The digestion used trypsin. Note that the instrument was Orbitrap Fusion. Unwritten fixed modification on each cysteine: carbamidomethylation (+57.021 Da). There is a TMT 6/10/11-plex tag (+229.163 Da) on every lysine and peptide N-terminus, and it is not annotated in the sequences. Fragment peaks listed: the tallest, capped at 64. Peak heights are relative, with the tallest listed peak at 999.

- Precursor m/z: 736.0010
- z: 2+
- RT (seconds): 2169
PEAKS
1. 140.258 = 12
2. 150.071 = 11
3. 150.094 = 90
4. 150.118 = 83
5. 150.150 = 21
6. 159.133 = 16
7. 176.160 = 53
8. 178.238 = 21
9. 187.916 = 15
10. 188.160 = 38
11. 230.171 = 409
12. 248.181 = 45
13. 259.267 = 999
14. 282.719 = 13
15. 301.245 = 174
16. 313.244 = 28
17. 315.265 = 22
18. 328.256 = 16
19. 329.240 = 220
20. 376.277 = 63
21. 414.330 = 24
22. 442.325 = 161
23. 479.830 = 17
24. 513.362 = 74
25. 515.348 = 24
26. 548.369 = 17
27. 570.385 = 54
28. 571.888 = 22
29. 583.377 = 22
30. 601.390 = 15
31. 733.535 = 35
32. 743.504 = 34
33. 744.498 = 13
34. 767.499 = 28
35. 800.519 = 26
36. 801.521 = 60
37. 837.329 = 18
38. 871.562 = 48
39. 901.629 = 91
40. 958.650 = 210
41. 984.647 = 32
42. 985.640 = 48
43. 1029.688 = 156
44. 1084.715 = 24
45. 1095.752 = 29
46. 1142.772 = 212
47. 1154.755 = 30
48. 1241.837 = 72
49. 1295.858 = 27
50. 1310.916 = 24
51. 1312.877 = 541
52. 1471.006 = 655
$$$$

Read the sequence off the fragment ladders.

The precursor ion at m/z 736.0010 carries charge 2+, so its neutral mass is 1469.987 Da.

In the y series, reading runs from the C-terminus and begins at water plus a proton (19.018):
y1 376.277: +357.259 = K(+229.16)
y2 733.535: +357.258 = K(+229.16)
y4 901.629: +168.094 = a gap that fits A + P (order open)
y5 958.650: +57.021 = G
y6 1029.688: +71.038 = A
y7 1142.772: +113.084 = L/I
Taking the last y ion from MH+ leaves 328.22 = V with the terminal +229.16

Here is the b series, read from the N-terminus and starting from a proton (1.007):
b1 329.240: +328.233 = V with the terminal +229.16
b2 442.325: +113.085 = L/I
b3 513.362: +71.037 = A
b4 570.385: +57.023 = G

From these steps alone: VLAG<gap 168.094>KK. Read L as L or I.

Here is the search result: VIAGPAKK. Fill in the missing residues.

168.094 = PA (calculated 168.090)
Calculated mass 1469.990 Da; observed 1469.987 Da.

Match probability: 0.99
Ion assignments:
cleaved tag 230.171
a1+ 301.245
b1+ 329.240
y1+ 376.277
a2+ 414.330
b2+ 442.325
y5++ 479.830
b3+ 513.362
y6++ 515.348
b7++ 548.369
b4+ 570.385
y7++ 571.888
internal GPAK 583.377
y2+ 733.535
y4+ 901.629
y5+ 958.650
y6+ 1029.688
y7+ 1142.772
precursor+ 1471.006